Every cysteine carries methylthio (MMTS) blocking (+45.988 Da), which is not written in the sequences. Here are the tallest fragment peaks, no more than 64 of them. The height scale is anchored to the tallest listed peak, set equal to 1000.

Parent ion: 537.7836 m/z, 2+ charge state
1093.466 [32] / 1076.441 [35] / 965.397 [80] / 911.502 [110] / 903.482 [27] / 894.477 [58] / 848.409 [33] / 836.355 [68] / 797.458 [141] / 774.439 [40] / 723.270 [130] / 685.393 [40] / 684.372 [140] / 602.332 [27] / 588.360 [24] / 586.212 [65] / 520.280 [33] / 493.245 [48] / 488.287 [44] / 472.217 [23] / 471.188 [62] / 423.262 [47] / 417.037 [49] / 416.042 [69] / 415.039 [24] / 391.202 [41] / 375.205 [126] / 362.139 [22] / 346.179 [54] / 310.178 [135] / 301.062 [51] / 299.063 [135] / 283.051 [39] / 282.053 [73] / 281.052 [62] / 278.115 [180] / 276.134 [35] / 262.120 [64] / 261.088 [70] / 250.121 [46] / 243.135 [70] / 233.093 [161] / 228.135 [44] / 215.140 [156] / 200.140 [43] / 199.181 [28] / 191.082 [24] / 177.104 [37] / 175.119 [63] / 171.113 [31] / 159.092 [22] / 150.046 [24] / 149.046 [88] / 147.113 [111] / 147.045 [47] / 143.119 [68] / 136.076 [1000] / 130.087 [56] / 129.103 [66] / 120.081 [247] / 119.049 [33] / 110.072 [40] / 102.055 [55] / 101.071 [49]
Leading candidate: YNLFNLYK
Probability correct: 99%
Close rivals: none
Mods: none
Theoretical neutral mass: 1073.5546 Da
Mass error: -1.8 ppm
Matched intensity: 54%
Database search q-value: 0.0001
Observed mass: 1073.553 Da
Residues the ladder does not order: F4-N5
Marked peaks:
  147.113 y1 +K
  310.178 y2 +Y
  423.262 y3 +L
  684.372 y5 +FN
  797.458 y6 +L
  911.502 y7 +N
  278.115 b2 +YN
  391.202 b3 +L
  129.103 y1-H2O
  130.087 y1-NH3
  520.280 y4-NH3
  894.477 y7-NH3
  261.088 b2-NH3
  250.121 a2
  200.140 internal NL-CO
  228.135 internal NL
  262.120 internal FN
  375.205 internal NLF
  488.287 internal LFNL
  120.081 Imm-F
  136.076 Imm-Y
Likely co-fragmented peptide: LEAGFQELHDCFR, 3+, precursor 537.57. Ions: y1 175.119, b2 243.135, y3 471.188, y4 586.212, y5 723.270, y6 836.355, y7 965.397, y8 1093.466

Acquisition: The sample originates from Saccharomyces cerevisiae. The sample: material: mitochondria; method: Orbitrap Exploris 480, DDA positive mode. Digestion was done with trypsin.